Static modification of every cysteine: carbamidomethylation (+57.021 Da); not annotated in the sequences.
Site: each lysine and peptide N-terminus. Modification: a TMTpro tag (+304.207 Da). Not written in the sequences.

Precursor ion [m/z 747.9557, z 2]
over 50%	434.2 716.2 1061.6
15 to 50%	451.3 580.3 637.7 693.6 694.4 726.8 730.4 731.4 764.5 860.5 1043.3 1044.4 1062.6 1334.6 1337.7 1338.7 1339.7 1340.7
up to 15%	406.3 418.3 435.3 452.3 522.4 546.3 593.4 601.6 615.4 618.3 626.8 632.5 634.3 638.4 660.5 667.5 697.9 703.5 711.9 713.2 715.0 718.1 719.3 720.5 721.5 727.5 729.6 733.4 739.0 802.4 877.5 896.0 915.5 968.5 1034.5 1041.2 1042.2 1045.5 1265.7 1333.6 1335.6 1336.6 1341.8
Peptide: EPSIALEK
Est. probability: 99%
Other candidates: none found
Elemental formula: C55[13C]14H117N11[15N]4O20 | Mass error: +1.2 ppm | Bond coverage: 6 of 7 | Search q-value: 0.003 | Protein's organism: Homo sapiens
Assignments:
406.3 a1
434.2 b1
435.3 b1 iso1
451.3 y1
452.3 y1 iso1
580.3 y2
618.3 b3
693.6 y3
703.5 a4
731.4 b4
739.0 precursor-H2O++
764.5 y4
802.4 b5
860.5 y5-NH3
877.5 y5
915.5 b6
1061.6 y7
1062.6 y7 iso1

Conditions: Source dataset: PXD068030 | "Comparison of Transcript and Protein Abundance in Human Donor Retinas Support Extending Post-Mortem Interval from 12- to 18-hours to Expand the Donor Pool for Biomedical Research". Taxon: Homo sapiens. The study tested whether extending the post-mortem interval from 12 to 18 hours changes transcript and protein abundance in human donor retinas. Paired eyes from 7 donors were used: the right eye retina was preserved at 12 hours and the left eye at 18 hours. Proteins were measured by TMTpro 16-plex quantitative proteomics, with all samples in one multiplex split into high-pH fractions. Sample details: material: retina (macular punch inferior to fovea); mixed in multiplex: post-mortem interval 12 h and 18 h, 7 donors; fraction: high pH fraction 23% acetonitrile. Enzyme used for proteolysis: trypsin. The instrument was Orbitrap Eclipse, and the fragmentation method was CID. Expect fragment mass errors of up to 0.5 m/z.